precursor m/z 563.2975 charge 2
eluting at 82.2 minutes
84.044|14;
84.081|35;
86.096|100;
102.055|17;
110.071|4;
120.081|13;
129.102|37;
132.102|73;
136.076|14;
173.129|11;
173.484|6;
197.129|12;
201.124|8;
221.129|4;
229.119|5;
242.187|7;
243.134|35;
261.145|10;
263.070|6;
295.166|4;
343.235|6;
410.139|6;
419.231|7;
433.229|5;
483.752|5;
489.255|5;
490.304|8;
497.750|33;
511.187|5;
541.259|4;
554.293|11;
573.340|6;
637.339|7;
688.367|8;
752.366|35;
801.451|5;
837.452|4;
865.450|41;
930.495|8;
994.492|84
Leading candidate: KLTFM[Oxidation]DLEL (confidence 99%)
Formula: C51H84N10O16S
Precursor error: +1.5 ppm
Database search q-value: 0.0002
From protein: Structural maintenance of chromosomes flexible hinge domain-containing protein 1 (SMCHD1, A6NHR9)
Protein positions: 525-533
Organism: Homo sapiens
Precursor neutral mass: 1124.580 Da
Matched peaks:
84.044|14 <imm E-H2O>;
84.081|35 <imm K-NH3>;
86.096|100 <imm L/I>;
102.055|17 <imm E>;
110.071|4 <none>;
120.081|13 <imm F>;
129.102|37 <none>;
132.102|73 <y1>;
136.076|14 <none>;
173.129|11 <none>;
173.484|6 <none>;
197.129|12 <none>;
201.124|8 <int. DL-CO>;
221.129|4 <none>;
229.119|5 <int. DL>;
242.187|7 <b2>;
243.134|35 <y2-H2O>;
261.145|10 <y2>;
263.070|6 <int. M[Oxidation]D>;
295.166|4 <none>;
343.235|6 <b3>;
410.139|6 <int. FM[Oxidation]D>;
419.231|7 <none>;
433.229|5 <b7++>;
483.752|5 <none>;
489.255|5 <y4>;
490.304|8 <b4>;
497.750|33 <b8++>;
511.187|5 <int. TFM[Oxidation]D>;
541.259|4 <none>;
554.293|11 <parent-H2O++>;
573.340|6 <b5-CH4SO>;
637.339|7 <b5>;
688.367|8 <b6-CH4SO>;
752.366|35 <b6>;
801.451|5 <b7-CH4SO>;
837.452|4 <a7>;
865.450|41 <b7>;
930.495|8 <b8-CH4SO>;
994.492|84 <b8>

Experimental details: The biological source of the sample is Homo sapiens. Experimental condition: run type: fraction series; strain: SK-N-MC expressing HLA-A*02:01; material: cells; health: Ewing sarcoma; treatment: interferon gamma; dose: 100 IU/mL; time: 24 h; extract: HLA class I peptides (bb7.2 immunoprecipitation); fraction: 1. Protease treatment was omitted before the peptides were measured. Measured on Orbitrap Fusion (HCD).